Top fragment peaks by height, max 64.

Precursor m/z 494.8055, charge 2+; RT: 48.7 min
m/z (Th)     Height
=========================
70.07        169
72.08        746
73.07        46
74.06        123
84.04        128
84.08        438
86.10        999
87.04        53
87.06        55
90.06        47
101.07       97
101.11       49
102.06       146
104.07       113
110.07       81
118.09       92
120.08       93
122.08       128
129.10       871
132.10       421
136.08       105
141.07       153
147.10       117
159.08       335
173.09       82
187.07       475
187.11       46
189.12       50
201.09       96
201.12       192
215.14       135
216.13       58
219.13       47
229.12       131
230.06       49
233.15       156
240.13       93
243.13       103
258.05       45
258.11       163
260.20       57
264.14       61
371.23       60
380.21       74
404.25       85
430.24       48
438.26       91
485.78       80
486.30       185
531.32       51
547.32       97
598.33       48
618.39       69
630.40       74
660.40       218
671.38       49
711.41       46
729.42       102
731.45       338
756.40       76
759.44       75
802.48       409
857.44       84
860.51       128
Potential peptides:
1. KELTIGSKL: 99%
Modifications: none
Precursor error: +0.0 ppm
Bonds covered: 5 of 8
Protein: Protein S100-A6 (S100A6, P06703)
Protein positions: 40-48
Organism: Homo sapiens
Residues the ladder does not order: E2-L3, T4-I5, G6-S7
Labelled peaks:
| m/z | ion |
|---|---|
| 132.10 | y1 +L |
| 260.20 | y2 +K |
| 404.25 | y4 +GS |
| 618.39 | y6 +TI |
| 860.51 | y8 +EL |
| 371.23 | b3 +KEL |
| 729.42 | b7 |
| 240.13 | b2-H2O |
| 711.41 | b7-H2O |
| 101.11 | a1 |
| 486.30 | parent-NH3²⁺ |
| 74.06 | Imm-T |
| 84.04 | Imm-E-H2O |
| 84.08 | Imm-K-NH3 |
| 86.10 | Imm-L/I |
| 102.06 | Imm-E |

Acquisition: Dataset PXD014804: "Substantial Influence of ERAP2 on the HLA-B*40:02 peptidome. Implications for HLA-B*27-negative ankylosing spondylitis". The sample was sourced from Homo sapiens. Experimental condition: strain: HMy2.C1R transfected with HLA-B*40:02; material: B lymphoblastoid cells; extract: HLA class I-bound peptides (W6/32 immunoaffinity, acid elution). Digestion: none; peptides measured without protease treatment. Spectra from Q Exactive, fragmentation method HCD.